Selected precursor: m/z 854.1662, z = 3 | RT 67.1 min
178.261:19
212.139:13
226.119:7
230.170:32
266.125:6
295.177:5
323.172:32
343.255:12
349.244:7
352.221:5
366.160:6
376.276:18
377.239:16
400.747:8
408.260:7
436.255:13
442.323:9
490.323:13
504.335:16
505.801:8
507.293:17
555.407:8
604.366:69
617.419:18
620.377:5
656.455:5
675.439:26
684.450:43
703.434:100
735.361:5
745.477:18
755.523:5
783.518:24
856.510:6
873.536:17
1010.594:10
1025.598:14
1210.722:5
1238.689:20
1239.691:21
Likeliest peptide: [+229.1629]-FINVPPQIALPMHQQLQK[+229.1629] (confidence 99%)
Modifications: a TMT 6/10/11-plex tag on the N-terminus and a TMT 6/10/11-plex tag on K18
Formula: C113[13C]8H196N28[15N]2O28S
Theoretical neutral mass: 2559.4765 Da
Explained intensity: 75%
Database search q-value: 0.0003
Measured neutral mass: 2559.477 Da
Residues whose order the peaks leave open: P5-Q7, I8-L10, P11-M12
Peaks accounted for: 703.434 [b(4)] | 604.366 [b(3)] | 323.172 [internal PPQ] | 230.170 [whole tag] | 675.439 [a(4)] | 1239.691 [y(8) iso1] | 1238.689 [y(8)] | 617.419 [y(3)] | 745.477 [y(4)] | 376.276 [y(1)] | 507.293 [internal PPQIA] | 873.536 [y(5)] | 504.335 [y(2)] | 377.239 [b(1)] | 1025.598 [b(7)] | 490.323 [b(2)] | 436.255 [internal PPQI] | 1010.594 [y(6)] | 505.801 [y(6)++] | 349.244 [a(1)] | 226.119 [internal PQ] | 366.160 [internal PMH] | 856.510 [y(5)-NH3] | 266.125 [internal HQ] | 735.361 [internal PMHQQL] | 620.377 [internal PPQIAL]

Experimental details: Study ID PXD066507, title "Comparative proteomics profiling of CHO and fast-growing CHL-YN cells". Sample from Cricetulus griseus. Experimental condition: tmt channels: CHO-K1-IgG cells, CHL-YN-IgG cells, lung tissue (triplicates); fraction: 23. Proteins were subjected to digestion with trypsin. Acquired on Orbitrap Fusion Lumos with HCD.